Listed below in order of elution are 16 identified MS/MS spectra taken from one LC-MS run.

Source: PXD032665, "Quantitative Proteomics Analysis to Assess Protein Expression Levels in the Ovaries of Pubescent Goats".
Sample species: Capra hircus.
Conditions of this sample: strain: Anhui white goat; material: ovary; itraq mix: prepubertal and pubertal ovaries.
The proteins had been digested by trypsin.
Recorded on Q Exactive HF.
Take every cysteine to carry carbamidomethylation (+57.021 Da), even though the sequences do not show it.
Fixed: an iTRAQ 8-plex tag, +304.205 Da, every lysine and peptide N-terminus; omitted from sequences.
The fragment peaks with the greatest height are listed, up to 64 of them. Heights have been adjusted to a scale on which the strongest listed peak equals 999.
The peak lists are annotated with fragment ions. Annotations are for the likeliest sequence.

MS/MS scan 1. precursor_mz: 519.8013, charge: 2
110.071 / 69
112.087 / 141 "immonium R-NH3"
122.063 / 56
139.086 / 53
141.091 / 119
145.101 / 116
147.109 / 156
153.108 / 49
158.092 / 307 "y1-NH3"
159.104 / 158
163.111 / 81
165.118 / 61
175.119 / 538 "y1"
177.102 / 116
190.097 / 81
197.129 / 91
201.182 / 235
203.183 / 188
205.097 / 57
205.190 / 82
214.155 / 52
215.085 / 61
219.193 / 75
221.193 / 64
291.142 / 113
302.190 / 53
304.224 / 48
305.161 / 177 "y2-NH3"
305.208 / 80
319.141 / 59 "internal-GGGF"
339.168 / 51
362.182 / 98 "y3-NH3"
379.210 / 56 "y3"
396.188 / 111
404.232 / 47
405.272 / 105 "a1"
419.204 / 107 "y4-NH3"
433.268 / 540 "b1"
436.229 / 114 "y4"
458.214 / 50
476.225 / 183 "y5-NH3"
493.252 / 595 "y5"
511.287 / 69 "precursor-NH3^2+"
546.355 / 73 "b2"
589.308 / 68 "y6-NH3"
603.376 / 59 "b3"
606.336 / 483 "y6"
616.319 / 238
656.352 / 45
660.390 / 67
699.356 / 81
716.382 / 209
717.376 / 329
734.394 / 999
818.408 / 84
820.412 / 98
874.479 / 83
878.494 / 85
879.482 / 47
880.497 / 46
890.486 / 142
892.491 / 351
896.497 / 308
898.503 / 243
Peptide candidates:
1) QLGGGFR 0.98
Formula: C39[13C]7H75N14[15N]O12
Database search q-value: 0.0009

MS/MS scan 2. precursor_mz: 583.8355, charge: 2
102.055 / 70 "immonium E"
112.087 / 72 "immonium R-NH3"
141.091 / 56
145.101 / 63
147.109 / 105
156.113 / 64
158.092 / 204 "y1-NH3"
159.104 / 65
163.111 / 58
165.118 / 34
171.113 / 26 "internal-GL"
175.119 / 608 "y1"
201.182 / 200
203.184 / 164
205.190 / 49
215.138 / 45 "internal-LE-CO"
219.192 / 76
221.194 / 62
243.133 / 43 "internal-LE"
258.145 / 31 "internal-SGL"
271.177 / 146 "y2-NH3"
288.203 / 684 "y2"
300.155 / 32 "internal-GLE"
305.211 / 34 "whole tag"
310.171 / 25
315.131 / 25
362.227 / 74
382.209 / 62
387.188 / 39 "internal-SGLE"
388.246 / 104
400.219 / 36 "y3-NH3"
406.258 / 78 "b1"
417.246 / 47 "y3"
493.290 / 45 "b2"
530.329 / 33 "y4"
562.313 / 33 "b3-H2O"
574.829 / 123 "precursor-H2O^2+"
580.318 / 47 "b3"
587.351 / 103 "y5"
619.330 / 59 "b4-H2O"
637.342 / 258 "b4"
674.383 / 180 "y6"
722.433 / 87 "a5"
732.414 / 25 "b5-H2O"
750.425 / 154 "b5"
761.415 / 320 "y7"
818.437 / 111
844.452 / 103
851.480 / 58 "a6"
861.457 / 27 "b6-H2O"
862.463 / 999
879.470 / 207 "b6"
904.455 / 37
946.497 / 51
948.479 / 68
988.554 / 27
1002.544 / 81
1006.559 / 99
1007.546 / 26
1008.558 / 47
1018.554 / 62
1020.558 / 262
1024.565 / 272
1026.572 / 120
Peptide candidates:
1) TSSGLELR 0.99
Formula: C42[13C]7H87N14[15N]O17
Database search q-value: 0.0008

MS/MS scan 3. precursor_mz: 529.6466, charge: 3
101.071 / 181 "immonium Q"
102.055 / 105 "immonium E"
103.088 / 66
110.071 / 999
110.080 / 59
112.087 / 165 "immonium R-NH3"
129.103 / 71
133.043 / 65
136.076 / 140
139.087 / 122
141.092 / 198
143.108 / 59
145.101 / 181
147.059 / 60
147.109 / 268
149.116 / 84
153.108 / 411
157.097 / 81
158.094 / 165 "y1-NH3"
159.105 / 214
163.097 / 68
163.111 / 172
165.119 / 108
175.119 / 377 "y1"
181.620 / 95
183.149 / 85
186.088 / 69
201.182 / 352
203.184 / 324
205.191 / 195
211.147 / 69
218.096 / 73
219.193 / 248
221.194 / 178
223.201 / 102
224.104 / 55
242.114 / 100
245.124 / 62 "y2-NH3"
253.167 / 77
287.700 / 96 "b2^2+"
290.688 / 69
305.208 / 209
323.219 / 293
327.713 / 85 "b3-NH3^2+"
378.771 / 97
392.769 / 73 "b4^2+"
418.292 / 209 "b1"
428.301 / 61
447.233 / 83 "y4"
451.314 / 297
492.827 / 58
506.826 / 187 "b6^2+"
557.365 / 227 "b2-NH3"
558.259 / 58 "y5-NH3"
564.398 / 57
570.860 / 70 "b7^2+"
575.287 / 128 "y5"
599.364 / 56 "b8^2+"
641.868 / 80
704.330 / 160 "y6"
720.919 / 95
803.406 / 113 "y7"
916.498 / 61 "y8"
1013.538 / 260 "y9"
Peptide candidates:
1) LRPLVEQGQSR 0.99
Formula: C61[13C]7H119N22[15N]O20
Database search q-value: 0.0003

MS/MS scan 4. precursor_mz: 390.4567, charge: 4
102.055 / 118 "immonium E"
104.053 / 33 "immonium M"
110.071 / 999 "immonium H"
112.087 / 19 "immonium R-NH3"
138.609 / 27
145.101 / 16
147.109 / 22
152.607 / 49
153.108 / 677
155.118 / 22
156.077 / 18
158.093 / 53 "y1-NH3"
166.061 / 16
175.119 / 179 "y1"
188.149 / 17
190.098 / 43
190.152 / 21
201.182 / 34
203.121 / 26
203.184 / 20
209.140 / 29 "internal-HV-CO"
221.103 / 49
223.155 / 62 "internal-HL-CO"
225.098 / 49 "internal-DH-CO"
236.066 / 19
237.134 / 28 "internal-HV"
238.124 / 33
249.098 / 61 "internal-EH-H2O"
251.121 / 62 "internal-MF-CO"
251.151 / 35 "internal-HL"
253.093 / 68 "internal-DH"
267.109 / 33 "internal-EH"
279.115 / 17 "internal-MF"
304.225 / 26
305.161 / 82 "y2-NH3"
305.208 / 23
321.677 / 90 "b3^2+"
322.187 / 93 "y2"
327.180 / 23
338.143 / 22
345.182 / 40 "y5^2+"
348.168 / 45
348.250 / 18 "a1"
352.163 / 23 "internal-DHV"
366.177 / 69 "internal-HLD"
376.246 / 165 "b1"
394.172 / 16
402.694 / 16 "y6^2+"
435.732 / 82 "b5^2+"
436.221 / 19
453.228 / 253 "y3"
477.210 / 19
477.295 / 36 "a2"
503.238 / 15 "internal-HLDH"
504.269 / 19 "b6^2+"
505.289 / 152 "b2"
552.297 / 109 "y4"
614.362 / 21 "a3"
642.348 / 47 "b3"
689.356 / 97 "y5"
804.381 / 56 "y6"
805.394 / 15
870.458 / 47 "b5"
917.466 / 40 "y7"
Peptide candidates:
1) AEHLDHVMFR 0.99
Formula: C62[13C]7H107N20[15N]O18S
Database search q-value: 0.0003

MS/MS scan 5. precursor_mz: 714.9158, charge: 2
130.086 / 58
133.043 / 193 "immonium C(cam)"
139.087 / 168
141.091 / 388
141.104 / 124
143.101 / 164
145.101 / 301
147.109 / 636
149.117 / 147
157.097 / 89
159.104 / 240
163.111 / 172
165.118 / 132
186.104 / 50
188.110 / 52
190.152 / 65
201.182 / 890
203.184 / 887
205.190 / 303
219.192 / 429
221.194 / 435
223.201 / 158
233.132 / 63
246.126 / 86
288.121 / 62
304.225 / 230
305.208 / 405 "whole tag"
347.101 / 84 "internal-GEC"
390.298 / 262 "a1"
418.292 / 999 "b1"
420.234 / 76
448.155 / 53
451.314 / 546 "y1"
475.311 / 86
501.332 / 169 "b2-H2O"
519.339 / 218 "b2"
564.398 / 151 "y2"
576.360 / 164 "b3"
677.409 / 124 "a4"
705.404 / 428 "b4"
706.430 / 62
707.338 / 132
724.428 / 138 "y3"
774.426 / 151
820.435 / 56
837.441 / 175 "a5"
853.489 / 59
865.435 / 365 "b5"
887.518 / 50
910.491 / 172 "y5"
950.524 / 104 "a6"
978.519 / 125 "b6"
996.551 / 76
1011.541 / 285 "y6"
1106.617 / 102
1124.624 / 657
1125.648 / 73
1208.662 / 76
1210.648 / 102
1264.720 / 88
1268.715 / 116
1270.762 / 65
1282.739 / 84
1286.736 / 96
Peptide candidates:
1) LTGECLK 0.98
Formula: C48[13C]14H109N15[15N]2O18S
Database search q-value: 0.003

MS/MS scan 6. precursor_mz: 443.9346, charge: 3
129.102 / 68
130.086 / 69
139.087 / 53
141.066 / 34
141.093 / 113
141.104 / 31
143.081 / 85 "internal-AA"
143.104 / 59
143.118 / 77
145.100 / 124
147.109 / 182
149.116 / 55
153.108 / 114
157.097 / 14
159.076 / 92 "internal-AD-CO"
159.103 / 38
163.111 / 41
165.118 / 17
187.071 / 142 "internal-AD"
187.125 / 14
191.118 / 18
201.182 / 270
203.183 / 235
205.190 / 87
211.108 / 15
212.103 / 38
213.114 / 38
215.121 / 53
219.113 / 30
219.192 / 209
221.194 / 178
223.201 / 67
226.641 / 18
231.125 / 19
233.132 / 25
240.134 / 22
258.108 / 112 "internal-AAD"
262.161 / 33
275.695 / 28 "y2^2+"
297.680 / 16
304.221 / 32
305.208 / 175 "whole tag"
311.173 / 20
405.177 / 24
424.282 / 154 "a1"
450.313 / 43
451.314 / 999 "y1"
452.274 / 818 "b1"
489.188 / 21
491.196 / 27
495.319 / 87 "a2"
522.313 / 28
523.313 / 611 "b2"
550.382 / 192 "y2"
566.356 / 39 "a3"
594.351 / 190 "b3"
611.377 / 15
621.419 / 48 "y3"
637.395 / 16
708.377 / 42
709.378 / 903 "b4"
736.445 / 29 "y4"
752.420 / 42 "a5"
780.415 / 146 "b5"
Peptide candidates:
1) FAADAVK 0.99
Formula: C47[13C]14H100N14[15N]2O16
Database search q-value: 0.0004

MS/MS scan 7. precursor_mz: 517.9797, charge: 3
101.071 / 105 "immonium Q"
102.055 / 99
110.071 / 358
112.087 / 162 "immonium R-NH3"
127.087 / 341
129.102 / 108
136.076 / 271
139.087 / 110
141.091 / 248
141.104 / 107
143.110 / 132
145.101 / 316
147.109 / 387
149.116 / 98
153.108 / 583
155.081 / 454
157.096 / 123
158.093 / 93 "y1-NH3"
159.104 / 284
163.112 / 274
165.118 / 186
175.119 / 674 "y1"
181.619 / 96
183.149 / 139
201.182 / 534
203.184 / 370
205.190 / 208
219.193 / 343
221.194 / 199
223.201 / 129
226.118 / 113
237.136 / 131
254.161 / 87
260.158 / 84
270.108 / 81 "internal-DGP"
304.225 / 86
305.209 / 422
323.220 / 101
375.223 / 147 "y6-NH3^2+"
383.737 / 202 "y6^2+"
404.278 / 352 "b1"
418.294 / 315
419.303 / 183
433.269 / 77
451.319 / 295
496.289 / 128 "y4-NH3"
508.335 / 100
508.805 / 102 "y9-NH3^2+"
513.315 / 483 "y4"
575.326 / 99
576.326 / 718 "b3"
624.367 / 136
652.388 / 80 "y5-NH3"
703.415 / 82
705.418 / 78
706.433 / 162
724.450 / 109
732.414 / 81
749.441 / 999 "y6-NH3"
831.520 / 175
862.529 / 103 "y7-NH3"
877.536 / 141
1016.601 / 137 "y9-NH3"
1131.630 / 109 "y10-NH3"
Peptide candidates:
1) VDGPLPRPQLR 0.99
Formula: C62[13C]7H118N21[15N]O18
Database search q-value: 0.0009

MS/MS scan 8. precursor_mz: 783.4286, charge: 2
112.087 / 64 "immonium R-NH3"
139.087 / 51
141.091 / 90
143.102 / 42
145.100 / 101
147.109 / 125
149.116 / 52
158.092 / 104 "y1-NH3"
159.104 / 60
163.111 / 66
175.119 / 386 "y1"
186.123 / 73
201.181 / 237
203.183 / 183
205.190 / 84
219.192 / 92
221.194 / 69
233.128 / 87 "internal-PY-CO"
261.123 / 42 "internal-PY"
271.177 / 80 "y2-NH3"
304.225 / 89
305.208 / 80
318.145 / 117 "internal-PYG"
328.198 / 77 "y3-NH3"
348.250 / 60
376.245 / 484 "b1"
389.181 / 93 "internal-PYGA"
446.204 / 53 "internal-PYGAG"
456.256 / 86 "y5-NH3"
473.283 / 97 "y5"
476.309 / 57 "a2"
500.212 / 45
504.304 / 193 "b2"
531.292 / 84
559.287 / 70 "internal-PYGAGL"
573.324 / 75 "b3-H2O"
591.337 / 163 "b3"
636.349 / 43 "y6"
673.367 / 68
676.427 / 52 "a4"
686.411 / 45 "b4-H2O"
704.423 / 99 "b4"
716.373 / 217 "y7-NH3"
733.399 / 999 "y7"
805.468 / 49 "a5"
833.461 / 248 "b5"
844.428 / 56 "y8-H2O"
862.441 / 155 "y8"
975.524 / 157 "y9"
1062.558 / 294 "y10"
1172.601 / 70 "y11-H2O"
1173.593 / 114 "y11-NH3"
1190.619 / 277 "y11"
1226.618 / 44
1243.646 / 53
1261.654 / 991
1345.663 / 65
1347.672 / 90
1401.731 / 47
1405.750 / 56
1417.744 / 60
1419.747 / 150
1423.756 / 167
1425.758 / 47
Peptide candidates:
1) AQSLEPYGAGLR 0.99
Formula: C62[13C]7H112N19[15N]O21
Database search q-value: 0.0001

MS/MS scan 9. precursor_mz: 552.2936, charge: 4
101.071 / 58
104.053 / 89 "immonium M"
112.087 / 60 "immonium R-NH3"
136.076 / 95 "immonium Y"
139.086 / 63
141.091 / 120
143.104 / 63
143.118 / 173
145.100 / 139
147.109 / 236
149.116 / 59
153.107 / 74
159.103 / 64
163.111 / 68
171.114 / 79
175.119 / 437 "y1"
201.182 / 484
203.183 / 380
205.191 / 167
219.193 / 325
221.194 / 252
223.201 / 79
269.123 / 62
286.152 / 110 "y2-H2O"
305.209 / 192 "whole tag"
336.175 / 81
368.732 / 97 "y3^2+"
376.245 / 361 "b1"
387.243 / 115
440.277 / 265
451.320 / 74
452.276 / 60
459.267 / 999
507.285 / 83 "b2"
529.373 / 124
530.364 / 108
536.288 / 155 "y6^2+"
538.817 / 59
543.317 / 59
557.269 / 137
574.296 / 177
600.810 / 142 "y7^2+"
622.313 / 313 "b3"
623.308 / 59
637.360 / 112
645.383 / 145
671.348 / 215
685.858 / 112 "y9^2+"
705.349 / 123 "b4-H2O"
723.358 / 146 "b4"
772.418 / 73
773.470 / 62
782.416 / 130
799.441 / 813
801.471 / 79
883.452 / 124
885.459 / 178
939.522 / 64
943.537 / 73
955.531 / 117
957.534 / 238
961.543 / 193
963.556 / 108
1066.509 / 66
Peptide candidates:
1) AMDTLGIEYGDKER 0.99
Formula: C81[13C]14H156N24[15N]2O31S
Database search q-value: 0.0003

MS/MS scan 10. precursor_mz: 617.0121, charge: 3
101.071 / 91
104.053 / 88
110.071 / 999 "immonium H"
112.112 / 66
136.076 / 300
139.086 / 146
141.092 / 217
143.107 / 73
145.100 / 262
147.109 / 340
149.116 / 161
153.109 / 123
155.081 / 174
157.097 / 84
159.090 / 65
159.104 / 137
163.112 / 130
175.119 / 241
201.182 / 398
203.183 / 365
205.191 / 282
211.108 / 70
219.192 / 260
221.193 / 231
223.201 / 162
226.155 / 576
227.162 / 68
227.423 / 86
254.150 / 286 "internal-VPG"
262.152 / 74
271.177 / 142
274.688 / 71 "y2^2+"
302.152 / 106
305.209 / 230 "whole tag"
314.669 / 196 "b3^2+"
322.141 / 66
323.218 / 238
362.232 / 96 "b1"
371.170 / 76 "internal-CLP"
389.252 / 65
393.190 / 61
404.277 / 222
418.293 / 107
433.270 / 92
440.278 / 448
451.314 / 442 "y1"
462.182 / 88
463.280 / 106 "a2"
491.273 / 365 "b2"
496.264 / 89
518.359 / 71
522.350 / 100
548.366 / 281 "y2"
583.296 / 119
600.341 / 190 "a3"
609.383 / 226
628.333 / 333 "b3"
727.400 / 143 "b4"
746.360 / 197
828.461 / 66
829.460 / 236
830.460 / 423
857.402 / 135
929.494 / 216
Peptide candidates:
1) GEHVPGFCLPK 0.98
Formula: C70[13C]14H133N21[15N]2O21S
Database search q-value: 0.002

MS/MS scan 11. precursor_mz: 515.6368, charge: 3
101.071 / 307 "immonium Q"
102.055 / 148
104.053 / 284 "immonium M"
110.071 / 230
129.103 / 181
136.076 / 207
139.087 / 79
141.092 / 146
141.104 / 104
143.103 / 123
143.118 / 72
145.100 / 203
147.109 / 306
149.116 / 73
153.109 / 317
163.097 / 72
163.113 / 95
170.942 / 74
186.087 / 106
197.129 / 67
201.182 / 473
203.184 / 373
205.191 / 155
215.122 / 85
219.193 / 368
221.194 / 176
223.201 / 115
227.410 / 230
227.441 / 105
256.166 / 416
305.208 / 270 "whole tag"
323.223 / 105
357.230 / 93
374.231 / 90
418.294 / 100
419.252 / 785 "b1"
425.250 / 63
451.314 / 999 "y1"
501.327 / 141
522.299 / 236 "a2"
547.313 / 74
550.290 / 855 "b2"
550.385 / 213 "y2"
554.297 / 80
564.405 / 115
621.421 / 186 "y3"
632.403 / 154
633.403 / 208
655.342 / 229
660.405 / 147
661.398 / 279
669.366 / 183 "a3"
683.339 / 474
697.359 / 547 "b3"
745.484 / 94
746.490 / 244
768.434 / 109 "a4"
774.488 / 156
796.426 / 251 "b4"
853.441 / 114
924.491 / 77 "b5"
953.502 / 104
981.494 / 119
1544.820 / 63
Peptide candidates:
1) NMFVQAVK 0.99
Formula: C56[13C]14H117N17[15N]2O17S
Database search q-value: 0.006

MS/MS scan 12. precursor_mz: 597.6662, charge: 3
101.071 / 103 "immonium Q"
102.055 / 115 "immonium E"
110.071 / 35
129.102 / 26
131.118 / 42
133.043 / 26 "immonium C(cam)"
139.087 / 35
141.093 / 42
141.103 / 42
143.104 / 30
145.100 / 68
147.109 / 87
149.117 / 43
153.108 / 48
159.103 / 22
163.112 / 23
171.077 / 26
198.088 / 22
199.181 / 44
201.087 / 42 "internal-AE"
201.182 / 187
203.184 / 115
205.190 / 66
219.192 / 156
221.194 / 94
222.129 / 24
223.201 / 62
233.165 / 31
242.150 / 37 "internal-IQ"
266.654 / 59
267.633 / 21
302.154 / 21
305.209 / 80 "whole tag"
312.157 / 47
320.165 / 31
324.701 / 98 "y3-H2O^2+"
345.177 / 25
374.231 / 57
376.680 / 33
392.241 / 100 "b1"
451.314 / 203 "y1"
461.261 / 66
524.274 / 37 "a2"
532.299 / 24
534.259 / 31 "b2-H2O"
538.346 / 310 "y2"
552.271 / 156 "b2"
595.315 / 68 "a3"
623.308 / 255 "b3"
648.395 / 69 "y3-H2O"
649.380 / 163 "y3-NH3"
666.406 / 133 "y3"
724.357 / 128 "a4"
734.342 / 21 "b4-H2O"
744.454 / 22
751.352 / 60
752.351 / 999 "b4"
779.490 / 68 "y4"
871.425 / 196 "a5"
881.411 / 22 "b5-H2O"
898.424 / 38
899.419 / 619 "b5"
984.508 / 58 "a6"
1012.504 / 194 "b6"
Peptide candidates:
1) SCAEFLIQSK 0.99
Formula: C65[13C]14H131N19[15N]2O23S
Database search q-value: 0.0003

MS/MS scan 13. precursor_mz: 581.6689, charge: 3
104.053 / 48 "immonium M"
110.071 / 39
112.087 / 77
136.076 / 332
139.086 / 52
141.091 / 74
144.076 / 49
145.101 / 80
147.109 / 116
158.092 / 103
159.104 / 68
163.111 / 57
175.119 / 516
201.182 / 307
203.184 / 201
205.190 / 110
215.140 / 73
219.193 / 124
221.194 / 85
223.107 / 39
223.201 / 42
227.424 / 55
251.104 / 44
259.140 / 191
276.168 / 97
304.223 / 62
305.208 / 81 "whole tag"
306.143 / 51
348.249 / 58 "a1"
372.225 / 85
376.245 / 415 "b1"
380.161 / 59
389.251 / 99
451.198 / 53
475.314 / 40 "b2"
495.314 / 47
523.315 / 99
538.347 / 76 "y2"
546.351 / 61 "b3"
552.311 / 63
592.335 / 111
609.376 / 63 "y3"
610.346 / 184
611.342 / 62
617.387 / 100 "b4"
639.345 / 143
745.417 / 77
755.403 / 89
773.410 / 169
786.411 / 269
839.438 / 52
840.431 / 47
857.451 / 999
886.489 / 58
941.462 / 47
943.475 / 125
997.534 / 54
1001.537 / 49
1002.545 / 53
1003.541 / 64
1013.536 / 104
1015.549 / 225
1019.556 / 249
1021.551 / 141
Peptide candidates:
1) AVAAMGDTLASK 0.90
Formula: C61[13C]14H131N19[15N]2O23S
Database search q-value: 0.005
Likely interfering peptide: AFSYLTR [z=2] - 175.119 y1; 523.315 b2; 552.311 y4; 610.346 b3; 639.345 y5; 773.410 b4; 786.411 y6; 886.489 b5

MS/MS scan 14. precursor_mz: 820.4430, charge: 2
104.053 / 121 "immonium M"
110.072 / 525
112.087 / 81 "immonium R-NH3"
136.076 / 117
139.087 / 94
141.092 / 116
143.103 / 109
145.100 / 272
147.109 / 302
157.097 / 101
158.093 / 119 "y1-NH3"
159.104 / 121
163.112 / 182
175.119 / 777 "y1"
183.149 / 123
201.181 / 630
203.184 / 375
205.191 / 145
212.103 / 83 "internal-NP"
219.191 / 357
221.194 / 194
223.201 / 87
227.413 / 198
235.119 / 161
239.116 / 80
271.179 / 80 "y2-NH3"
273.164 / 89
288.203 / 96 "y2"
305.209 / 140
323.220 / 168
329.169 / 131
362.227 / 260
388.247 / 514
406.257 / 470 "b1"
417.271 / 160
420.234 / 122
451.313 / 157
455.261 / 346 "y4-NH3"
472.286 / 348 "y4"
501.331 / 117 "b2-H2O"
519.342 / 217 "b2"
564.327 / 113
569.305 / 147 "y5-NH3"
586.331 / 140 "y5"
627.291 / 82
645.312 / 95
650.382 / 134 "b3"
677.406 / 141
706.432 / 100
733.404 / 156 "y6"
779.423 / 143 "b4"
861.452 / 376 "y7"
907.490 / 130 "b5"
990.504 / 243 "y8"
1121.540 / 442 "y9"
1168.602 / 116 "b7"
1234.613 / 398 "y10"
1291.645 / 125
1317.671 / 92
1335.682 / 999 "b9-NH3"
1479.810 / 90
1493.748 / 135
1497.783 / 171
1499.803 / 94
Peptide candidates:
1) TIMEQFNPSLR 0.99
Formula: C65[13C]7H118N19[15N]O21S
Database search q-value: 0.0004

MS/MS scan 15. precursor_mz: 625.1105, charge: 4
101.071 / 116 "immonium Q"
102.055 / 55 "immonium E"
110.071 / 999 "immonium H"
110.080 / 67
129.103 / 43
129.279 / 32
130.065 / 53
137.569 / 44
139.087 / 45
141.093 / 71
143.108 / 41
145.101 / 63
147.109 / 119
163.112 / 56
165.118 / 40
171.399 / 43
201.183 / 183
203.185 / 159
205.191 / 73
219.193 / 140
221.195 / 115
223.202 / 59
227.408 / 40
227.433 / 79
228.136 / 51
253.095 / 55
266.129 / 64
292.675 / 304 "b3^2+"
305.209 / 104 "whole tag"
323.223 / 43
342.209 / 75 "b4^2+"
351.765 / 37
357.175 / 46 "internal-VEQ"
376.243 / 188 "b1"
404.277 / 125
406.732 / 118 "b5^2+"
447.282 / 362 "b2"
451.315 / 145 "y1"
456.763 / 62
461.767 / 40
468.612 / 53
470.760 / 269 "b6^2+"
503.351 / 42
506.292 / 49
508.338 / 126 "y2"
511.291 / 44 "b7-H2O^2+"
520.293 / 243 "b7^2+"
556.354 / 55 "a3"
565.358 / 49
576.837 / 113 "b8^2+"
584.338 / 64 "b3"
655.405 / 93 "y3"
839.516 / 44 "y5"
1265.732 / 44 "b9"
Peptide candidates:
1) AAHVEQVLLHQQALFGK 0.90
Formula: C100[13C]14H185N31[15N]2O29
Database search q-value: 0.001

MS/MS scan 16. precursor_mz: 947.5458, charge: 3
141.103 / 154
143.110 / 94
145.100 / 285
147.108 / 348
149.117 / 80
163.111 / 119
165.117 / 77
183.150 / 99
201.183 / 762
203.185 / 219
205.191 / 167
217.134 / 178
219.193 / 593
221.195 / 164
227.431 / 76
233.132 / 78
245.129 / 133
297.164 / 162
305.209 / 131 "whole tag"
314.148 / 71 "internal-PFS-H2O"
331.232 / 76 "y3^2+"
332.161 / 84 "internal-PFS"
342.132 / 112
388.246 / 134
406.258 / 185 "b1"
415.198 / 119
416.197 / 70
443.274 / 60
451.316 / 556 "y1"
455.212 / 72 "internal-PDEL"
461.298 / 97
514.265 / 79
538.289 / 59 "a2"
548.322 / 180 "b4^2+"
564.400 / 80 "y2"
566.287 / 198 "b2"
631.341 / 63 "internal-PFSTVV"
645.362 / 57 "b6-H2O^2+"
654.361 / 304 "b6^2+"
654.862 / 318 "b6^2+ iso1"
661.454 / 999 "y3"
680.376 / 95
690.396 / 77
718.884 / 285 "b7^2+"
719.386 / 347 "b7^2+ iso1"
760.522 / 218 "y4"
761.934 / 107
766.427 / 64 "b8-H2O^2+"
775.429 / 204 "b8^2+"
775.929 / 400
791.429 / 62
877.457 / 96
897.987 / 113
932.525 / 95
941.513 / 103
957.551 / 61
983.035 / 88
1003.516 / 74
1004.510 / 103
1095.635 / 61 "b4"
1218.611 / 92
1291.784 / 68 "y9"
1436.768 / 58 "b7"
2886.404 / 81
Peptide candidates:
1) TCPKPDELPFSTVVPLK 0.99
Formula: C109[13C]21H214N29[15N]3O35S
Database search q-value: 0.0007